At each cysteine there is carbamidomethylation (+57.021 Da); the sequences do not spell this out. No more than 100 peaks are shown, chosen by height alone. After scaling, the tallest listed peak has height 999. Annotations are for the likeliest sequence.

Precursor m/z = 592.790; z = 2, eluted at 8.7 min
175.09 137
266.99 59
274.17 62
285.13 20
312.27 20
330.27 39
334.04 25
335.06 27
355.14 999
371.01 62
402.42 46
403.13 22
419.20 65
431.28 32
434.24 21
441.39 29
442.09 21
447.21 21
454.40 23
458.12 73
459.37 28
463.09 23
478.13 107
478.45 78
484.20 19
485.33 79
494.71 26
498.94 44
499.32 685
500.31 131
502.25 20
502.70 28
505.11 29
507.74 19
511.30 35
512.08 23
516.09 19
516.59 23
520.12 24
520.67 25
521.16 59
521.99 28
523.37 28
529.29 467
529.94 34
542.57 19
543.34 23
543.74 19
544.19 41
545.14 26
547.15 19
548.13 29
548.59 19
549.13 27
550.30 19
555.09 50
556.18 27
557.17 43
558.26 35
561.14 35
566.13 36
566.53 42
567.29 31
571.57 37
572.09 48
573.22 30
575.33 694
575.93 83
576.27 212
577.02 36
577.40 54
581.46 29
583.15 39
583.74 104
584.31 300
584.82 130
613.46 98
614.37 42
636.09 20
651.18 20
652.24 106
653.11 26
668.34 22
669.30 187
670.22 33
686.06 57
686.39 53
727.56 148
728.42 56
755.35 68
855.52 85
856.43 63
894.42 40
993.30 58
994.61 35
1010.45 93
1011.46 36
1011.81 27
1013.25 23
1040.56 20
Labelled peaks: 175.09 = y1 +R, 274.17 = y2 +V, 499.32 = y4 +PQ, 613.46 = y5 +N, 727.56 = y6 +N, 855.52 = y7 +Q, 330.27 = b4, 458.12 = b5 +Q, 572.09 = b6 +N, 686.39 = b7 +N, 1010.45 = b10 +PQV, 668.34 = b7-H2O, 669.30 = b7-NH3, 894.42 = b9-NH3, 583.74 = prec-H2O²⁺, 500.31 = y4 13C, 614.37 = y5 13C, 670.22 = b7-NH3 13C, 728.42 = y6 13C, 1011.46 = b10 13C
Putative IDs: {"GSANQNNPQVR": "99%"}
Modified residues: none; Theoretical neutral mass: 1183.5694 Da; Intensity explained: 28%; Protein's organism: Prymnesium parvum; Precursor neutral mass: 1183.565 Da; Stretches of unproven order: G1-N4, P8-Q9

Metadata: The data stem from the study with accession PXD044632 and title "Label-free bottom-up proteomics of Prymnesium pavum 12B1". Organism(s): Prymnesium parvum. Sample conditions: strain: 12B1; material: lyophilized cell pellet; extract: tryptic peptides (urea/SDS lysate). Proteolytic enzyme: trypsin. Fragmentation was carried out by CID, with Orbitrap Fusion as the instrument. The fragment scans are low resolution (about ±0.5 m/z).